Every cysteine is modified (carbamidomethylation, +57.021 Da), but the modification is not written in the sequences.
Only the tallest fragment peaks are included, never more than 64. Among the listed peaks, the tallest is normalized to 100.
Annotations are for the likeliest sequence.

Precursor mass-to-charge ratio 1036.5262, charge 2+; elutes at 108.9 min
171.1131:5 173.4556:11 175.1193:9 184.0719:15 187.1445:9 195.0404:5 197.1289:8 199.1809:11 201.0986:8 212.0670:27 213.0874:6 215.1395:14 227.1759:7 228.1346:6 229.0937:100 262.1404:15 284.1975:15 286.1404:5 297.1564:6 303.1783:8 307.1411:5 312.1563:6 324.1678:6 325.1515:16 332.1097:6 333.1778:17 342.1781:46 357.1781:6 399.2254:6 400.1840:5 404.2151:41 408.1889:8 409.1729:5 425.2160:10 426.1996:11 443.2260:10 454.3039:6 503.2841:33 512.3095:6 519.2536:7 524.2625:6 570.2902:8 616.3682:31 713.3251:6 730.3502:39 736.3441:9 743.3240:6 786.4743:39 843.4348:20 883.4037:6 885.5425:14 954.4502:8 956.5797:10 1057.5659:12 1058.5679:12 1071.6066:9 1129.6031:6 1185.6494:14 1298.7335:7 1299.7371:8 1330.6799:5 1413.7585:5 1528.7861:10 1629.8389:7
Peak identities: 262.1404 y2, 333.1778 y3, 404.2151 y4, 503.2841 y5, 616.3682 y6, 786.4743 y8, 885.5425 y9, 956.5797 y10, 1071.6066 y11, 1185.6494 y12, 1298.7335 y13, 1413.7585 y14, 1528.7861 y15, 1629.8389 y16, 229.0937 b2, 342.1781 b3, 443.2260 b4, 212.0670 b2-NH3, 324.1678 b3-H2O, 325.1515 b3-NH3, 425.2160 b4-H2O, 426.1996 b4-NH3, 201.0986 a2, 171.1131 int AV, 187.1445 int LT-CO, 197.1289 int LT-H2O, 199.1809 int II-CO, 215.1395 int LT, 227.1759 int II, 228.1346 int NL, 284.1975 int GII, 286.1404 int DAV, 332.1097 int TN[Deamidated]D, 357.1781 int VAAD, 400.1840 int NDAV, 1299.7371 y13 M+1
Peptide candidates:
1) NNLTTN[Deamidated]DINDAVGIIVAADK [99%]
Modified residues: deamidation on N6 | Chemical formula: C87H146N24O34 | Mass error: -2.6 ppm | Share of listed intensity explained: 70% | Backbone bonds with an ion: 16 of 19 | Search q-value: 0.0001 | Protein match: Phosphoenolpyruvate-dependent sugar phosphotransferase system, EIIA 2 (fruA, D5RB98) | Organism: Fusobacterium nucleatum | Measured neutral mass: 2071.038 Da

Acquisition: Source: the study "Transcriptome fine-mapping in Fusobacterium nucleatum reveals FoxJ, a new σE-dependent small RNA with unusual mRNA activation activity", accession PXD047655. The sample was sourced from Fusobacterium nucleatum subsp. nucleatum ATCC 23726. Digestion was done with trypsin. Precursors were fragmented using HCD; instrument: Orbitrap Fusion.